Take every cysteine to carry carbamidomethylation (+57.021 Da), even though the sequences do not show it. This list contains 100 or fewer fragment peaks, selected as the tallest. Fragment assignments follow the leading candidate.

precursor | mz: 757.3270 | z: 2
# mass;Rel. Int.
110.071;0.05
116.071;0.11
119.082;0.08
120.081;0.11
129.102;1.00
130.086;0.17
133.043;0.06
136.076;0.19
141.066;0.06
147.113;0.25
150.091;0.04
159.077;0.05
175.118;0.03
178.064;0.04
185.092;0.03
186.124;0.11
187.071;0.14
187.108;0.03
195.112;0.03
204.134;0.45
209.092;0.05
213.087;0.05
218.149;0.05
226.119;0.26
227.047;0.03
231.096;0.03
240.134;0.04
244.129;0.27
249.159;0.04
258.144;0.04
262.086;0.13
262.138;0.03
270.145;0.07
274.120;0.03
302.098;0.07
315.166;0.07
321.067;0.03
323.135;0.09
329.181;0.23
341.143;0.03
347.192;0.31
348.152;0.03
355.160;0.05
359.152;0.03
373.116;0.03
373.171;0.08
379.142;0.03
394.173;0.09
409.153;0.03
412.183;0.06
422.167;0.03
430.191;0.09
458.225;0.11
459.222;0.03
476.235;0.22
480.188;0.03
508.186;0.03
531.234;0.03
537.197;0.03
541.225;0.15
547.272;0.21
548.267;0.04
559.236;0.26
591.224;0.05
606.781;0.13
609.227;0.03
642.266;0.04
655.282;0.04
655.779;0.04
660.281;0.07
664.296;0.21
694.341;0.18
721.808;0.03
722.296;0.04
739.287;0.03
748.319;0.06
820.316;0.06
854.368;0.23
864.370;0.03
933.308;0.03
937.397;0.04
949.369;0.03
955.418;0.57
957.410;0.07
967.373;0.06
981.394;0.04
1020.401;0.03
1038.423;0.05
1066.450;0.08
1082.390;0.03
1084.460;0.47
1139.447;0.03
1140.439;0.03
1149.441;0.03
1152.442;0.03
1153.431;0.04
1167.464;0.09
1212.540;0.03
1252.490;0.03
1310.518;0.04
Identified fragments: 120.08 (imm. F); 129.10 (y1-H2O); 130.09 (y1-NH3); 133.04 (imm. C(cam)); 147.11 (y1); 159.08 (a2); 186.12 (y2-H2O); 187.07 (b2); 187.11 (y2-NH3); 204.13 (y2); 213.09 (ET-H2O internal); 231.10 (ET internal); 240.13 (KE-H2O internal); 244.13 (DK internal); 258.14 (KE internal); 262.09 (TC internal); 302.10 (b3); 329.18 (y3-H2O); 347.19 (y3); 348.15 (FAE internal); 355.16 (DKE-H2O internal); 373.17 (DKE internal); 379.14 (CFA internal); 409.15 (TCF internal); 412.18 (b4-H2O); 430.19 (b4); 458.23 (y4-H2O); 476.24 (y4); 480.19 (TCFA internal); 508.19 (CFAE internal); 541.23 (b5-H2O); 547.27 (y5); 559.24 (b5); 606.78 (y10++); 642.27 (b6-H2O); 655.78 (y11-NH3++); 660.28 (b6); 664.30 (y11++); 694.34 (y6); 721.81 (y12++); 748.32 (prec-H2O++); 820.32 (b7); 854.37 (y7); 949.37 (b8-H2O); 955.42 (y8); 967.37 (b8); 1020.40 (b9-H2O); 1038.42 (b9); 1066.45 (y9-H2O); 1084.46 (y9); 1149.44 (b10-H2O); 1167.46 (b10); 1310.52 (b11)
Call: ADDKETCFAEE(me)GK (prob. 90%)
Modifications: methylation on E11; Mass error: -0.5 ppm; Bonds covered: 12 of 12; Protein match: Albumin (ALB, P02768); Organism: Homo sapiens; Precursor neutral mass: 1512.639 Da; Residues whose order the peaks leave open: none

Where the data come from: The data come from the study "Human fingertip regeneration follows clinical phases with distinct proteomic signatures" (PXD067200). Sample organism: Homo sapiens. The sample: material: wound fluid; clinical group: fingertip amputation wound; treatment: silicone finger cap. Cleavage enzyme: trypsin. MS instrument: Q Exactive HF.